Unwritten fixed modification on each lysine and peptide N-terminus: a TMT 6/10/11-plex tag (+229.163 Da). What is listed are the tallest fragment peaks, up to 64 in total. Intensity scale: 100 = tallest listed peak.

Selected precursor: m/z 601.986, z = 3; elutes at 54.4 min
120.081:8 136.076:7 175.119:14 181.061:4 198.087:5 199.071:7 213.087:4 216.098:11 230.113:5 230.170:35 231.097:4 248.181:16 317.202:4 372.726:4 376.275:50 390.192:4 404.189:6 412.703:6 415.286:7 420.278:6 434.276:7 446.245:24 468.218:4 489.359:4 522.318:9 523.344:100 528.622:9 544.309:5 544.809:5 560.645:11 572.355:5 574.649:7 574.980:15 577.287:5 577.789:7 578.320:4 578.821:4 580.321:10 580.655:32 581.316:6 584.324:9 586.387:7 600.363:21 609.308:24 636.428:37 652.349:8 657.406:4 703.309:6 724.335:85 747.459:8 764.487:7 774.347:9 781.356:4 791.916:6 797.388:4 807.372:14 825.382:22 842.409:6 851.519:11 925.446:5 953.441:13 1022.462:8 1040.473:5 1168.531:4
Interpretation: SEYDTQSQIFK - 0.99
Mods: only the fixed ones | Chemical formula: C75[13C]8H128N16[15N]2O26 | Intensity explained: 62% | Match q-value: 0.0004 | Precursor neutral mass: 1802.936 Da
Fragment assignments:
120.081 8 F immonium
136.076 7 Y immonium
175.119 14 ?
181.061 4 ?
198.087 5 internal-QS-H2O
199.071 7 ?
213.087 4 ?
216.098 11 internal-QS
230.113 5 internal-TQ
230.170 35 whole tag
231.097 4 ?
248.181 16 ?
317.202 4 b1
372.726 4 ?
376.275 50 y1
390.192 4 ?
404.189 6 ?
412.703 6 ?
415.286 7 ?
420.278 6 ?
434.276 7 ?
446.245 24 b2
468.218 4 ?
489.359 4 ?
522.318 9 ?
523.344 100 y2
528.622 9 ?
544.309 5 ?
544.809 5 ?
560.645 11 ?
572.355 5 ?
574.649 7 ?
574.980 15 ?
577.287 5 ?
577.789 7 ?
578.320 4 ?
578.821 4 ?
580.321 10 ?
580.655 32 ?
581.316 6 a3
584.324 9 ?
586.387 7 ?
600.363 21 ?
609.308 24 b3
636.428 37 y3
652.349 8 ?
657.406 4 ?
703.309 6 ?
724.335 85 b4
747.459 8 y4-NH3
764.487 7 y4
774.347 9 ?
781.356 4 ?
791.916 6 ?
797.388 4 a5
807.372 14 b5-H2O
825.382 22 b5
842.409 6 ?
851.519 11 y5
925.446 5 a6
953.441 13 b6
1022.462 8 b7-H2O
1040.473 5 b7
1168.531 4 b8

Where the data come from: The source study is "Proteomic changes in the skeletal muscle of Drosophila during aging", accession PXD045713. The sample is from Drosophila melanogaster. Recorded for this sample: run type: fraction series; strain: w1118; material: thorax (skeletal muscle), male; mixed conditions: age 1 week and 8 weeks; fraction: 12. The peptides come from proteins digested with trypsin. The spectra come from Orbitrap Fusion, and fragmentation was by HCD.